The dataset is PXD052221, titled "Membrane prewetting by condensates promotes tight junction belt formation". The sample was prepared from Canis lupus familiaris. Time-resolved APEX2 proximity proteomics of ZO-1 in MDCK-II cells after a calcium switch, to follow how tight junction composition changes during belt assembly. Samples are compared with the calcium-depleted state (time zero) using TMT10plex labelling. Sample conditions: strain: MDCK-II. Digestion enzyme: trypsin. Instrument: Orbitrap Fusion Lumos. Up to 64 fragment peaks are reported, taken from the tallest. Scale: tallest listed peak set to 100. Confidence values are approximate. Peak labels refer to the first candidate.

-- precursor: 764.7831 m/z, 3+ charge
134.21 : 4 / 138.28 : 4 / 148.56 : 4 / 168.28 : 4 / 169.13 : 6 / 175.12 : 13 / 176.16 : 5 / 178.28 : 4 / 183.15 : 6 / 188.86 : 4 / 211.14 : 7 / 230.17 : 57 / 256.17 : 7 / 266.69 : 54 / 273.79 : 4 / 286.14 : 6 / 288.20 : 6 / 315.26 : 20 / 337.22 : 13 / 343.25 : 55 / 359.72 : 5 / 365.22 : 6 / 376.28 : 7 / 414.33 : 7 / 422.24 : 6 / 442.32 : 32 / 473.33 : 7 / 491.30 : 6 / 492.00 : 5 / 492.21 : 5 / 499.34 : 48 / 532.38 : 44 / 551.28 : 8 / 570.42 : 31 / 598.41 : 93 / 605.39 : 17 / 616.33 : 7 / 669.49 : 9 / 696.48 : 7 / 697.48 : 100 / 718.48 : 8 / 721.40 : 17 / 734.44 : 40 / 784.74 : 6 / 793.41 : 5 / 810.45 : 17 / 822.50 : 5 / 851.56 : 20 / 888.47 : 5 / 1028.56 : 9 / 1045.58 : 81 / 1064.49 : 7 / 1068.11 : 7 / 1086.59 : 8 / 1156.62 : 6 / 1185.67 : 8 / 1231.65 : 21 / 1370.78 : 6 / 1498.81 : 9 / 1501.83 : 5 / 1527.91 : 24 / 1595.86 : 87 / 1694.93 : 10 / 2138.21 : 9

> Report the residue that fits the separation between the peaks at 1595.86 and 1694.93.
The distance between the peaks is 99.07, which fits the residue mass of valine (V), 99.07.

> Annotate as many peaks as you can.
{"y1": 175.12, "y2": 532.38, "y2^2+": 266.69, "y4": 734.44, "y7": 1045.58, "y9": 1231.65, "y9^2+": 616.33, "y11^2+": 721.40, "y12": 1498.81, "y13": 1595.86, "y14": 1694.93, "b1": 343.25, "b2": 442.32, "b3": 499.34, "b4": 598.41, "b5": 697.48, "b7": 851.56, "y7-17": 1028.56, "y8-18": 1156.62, "a1": 315.26, "a2": 414.33, "a4": 570.42, "a5": 669.49, "internal-PL-28": 183.15, "internal-PL": 211.14, "internal-VGV": 256.17, "internal-PGPL": 365.22, "internal-PGPLG": 422.24, "internal-PGPLGE": 551.28, "intact tag": 230.17}

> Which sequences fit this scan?
(tmt)-LVGVVPGPLGEPVDSDK(tmt)R 0.99

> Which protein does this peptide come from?
cysteine--tRNA ligase (CARS2, A0A8P0NM79), residues 493 to 510 (shared; other genes: 4).

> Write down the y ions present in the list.
y1, y2, y4, y7, y9, y11, y12, y13 and y14.

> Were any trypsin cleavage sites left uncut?
1, namely after K17.

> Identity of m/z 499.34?
The ion observed at m/z 499.34 is b3. It represents the first 3 residues (LVG), charge 1+.